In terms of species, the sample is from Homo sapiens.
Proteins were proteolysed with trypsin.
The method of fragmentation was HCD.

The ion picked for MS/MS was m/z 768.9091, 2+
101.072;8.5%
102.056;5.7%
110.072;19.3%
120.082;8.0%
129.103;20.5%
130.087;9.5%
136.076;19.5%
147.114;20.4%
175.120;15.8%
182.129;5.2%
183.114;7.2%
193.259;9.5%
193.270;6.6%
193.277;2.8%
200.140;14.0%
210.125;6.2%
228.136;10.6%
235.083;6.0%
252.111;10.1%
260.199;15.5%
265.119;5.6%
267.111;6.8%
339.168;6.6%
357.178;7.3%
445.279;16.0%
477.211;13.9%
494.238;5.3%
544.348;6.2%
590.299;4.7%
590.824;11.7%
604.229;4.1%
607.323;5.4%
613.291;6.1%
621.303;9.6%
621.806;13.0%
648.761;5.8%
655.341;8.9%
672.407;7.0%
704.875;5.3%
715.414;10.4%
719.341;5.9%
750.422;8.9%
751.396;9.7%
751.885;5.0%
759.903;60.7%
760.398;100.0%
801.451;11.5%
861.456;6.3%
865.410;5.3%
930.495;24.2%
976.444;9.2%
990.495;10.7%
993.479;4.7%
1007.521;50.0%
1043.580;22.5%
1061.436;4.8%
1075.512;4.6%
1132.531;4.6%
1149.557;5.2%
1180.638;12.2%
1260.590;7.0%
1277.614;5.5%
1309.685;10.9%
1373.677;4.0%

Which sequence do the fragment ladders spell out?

The precursor is at m/z 768.9091, its charge is 2+, and its neutral mass is 1535.804 Da.

The y series is read from the C-terminus and starts from water plus a proton (19.018):
y1 147.114: +128.096 = K
y2 260.199: +113.085 = L/I
y4 445.279: +185.080 = a gap (could be A + N, or G + Q, in either order)
y5 544.348: +99.069 = V
y6 672.407: +128.059 = Q
y7 801.451: +129.044 = maybe E
y8 930.495: +129.044 = E
y9 1043.580: +113.085 = L/I
y10 1180.638: +137.058 = H
y11 1309.685: +129.047 = E
Spacing between the final y ion and MH+: 227.13 = a gap (could be A + R, or L/I + N, or Q + V, in either order)

b ions, from the N-terminus, starting at a proton (1.007):
b2 228.136: +227.129 = a gap (could be A + R, or L/I + N, or Q + V, in either order)
b3 357.178: +129.042 = E
b4 494.238: +137.060 = H
b5 607.323: +113.085 = L/I
b7 865.410: +258.087 = maybe E + E
b? 1149.557: +284.147 = a gap (could be F + H, or Q + R, in either order)
b? 1277.614: +128.057 = Q
MH+ minus water minus the last b ion: 241.19 = a gap (could be K + L/I, in either order)

Between the cleavages of b 1149.557 and y 445.279, by the precursor mass: 57.02 = G

What the steps support is {227.129}EHLE{129.044}QVGQLK; they leave the rest open. Mass does not tell L from I, so L stands for either.

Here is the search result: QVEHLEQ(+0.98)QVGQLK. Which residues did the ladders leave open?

227.129 Da is QV, whose residues add up to 227.127.
129.044 Da is Q(+0.98), whose residues add up to 129.043.
Calculated mass 1535.794 Da; observed 1535.804 Da.

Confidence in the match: 98%
Annotated peaks: 147.11 -> y1 | 260.20 -> y2 | 445.28 -> y4 | 544.35 -> y5 | 672.41 -> y6 | 801.45 -> y7 | 930.50 -> y8 | 1043.58 -> y9 | 1180.64 -> y10 | 590.82 -> y10(2+) | 1309.69 -> y11 | 655.34 -> y11(2+) | 704.88 -> y12(2+) | 228.14 -> b2 | 357.18 -> b3 | 494.24 -> b4 | 607.32 -> b5 | 865.41 -> b7 | 1149.56 -> b10 | 1277.61 -> b11 | 129.10 -> y1-H2O | 130.09 -> y1-NH3 | 210.13 -> b2-H2O | 339.17 -> b3-H2O | 477.21 -> b4-NH3 | 590.30 -> b5-NH3 | 719.34 -> b6-NH3 | 976.44 -> b8-NH3 | 1075.51 -> b9-NH3 | 1132.53 -> b10-NH3 | 1260.59 -> b11-NH3 | 1373.68 -> b12-NH3 | 101.07 -> a1 | 200.14 -> a2 | 759.90 -> precursor-H2O(2+) | 760.40 -> precursor-NH3(2+) | 267.11 -> int EH | 102.06 -> immonium E | 110.07 -> immonium H